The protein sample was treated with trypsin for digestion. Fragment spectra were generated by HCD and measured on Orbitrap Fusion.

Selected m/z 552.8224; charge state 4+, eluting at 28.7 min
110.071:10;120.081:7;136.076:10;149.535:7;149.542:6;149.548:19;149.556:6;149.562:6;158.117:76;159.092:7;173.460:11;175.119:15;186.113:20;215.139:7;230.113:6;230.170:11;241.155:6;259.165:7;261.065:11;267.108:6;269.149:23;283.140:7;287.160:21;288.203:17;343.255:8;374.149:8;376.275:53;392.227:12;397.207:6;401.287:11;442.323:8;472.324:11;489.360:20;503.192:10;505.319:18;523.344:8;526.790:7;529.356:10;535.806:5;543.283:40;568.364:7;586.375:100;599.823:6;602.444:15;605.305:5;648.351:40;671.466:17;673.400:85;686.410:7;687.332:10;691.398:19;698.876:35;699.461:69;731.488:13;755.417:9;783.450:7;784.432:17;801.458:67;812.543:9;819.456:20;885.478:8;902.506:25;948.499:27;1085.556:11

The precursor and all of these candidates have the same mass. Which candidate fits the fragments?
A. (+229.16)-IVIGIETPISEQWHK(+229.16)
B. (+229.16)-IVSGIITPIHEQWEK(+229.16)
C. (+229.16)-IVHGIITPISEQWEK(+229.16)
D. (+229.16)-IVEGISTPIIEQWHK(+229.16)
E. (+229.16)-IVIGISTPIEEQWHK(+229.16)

Answer: B, (+229.16)-IVSGIITPIHEQWEK(+229.16). Matched b and y ion counts: 3 for A, 17 for B, 7 for C, 4 for D and 9 for E.

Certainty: 90%
Fragment ions: 376.275 (y1) | 505.319 (y2) | 691.398 (y3) | 819.456 (y4) | 948.499 (y5) | 1085.556 (y6) | 543.283 (y6++) | 599.823 (y7++) | 648.351 (y8++) | 698.876 (y9++) | 755.417 (y10++) | 343.255 (b1) | 442.323 (b2) | 529.356 (b3) | 586.375 (b4) | 699.461 (b5) | 812.543 (b6) | 568.364 (b4-H2O) | 686.410 (b11-H2O++) | 671.466 (a5) | 215.139 (internal IT) | 267.108 (internal HE) | 605.305 (internal PIHEQ) | 110.071 (imm H) | 159.092 (imm W) | 230.170 (intact tag)